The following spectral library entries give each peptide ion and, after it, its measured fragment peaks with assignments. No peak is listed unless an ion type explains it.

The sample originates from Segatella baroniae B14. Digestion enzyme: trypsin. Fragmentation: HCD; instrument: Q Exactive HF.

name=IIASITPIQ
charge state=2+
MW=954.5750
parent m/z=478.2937
mass	relative abundance	annotation
70.066	43	immonium P
74.061	4	immonium T
84.045	21	immonium Q-NH3
86.097	88	immonium L/I
101.071	7	immonium Q
130.050	65	y1-NH3
147.076	100	y1
171.112	4	int TP-CO
183.149	20	int PI-CO
197.128	3	int IT-H2O
199.107	3	int TP
199.180	41	a2
201.123	3	int SI
211.144	18	int PI
215.139	6	int IT
227.175	26	b2
254.149	11	int IAS-H2O
260.160	8	y2
272.160	4	int IAS
284.159	3	int SIT-H2O
294.181	2	int ITP-H2O
298.211	7	b3
302.170	5	int SIT
312.192	7	int ITP
357.212	29	y3
367.233	17	b4-H2O
373.207	9	int ASIT
385.244	9	b4
458.258	9	y4
480.316	5	b5-H2O
581.363	8	b6-H2O
599.373	4	b6
696.430	4	b7
$$$$
Chance of being right: 0.99

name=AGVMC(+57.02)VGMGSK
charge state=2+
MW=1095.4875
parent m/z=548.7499
mass	relative abundance	annotation
84.081	13	immonium K-NH3
101.071	6	a2
104.053	27	immonium M
129.066	10	b2
129.102	31	y1-H2O
130.086	8	y1-NH3
133.043	5	immonium C(cam)
147.113	16	y1
157.097	5	int GV
200.140	7	a3
203.121	15	int VM-CO
216.135	3	y2-H2O
228.134	60	b3
231.117	4	int VM
232.112	6	int C(+57.02)V-CO
234.145	8	y2
260.107	4	int C(+57.02)V
264.082	3	int MC(+57.02)-CO
291.166	27	y3
292.078	13	int MC(+57.02)
317.127	10	int C(+57.02)VG
331.180	3	a4
359.174	4	b4
369.667	4	y7 2+
391.146	5	int VMC(+57.02)
422.207	14	y4
435.187	14	y8 2+
448.168	6	int GVMC(+57.02)
461.220	4	y5-H2O
479.228	68	y5
578.297	50	y6
720.321	6	y7-H2O
721.306	6	y7-NH3
738.328	100	y7
851.356	4	y8-H2O
869.368	86	y8
968.440	4	y9
1025.459	5	y10
$$$$
Chance of being right: 0.99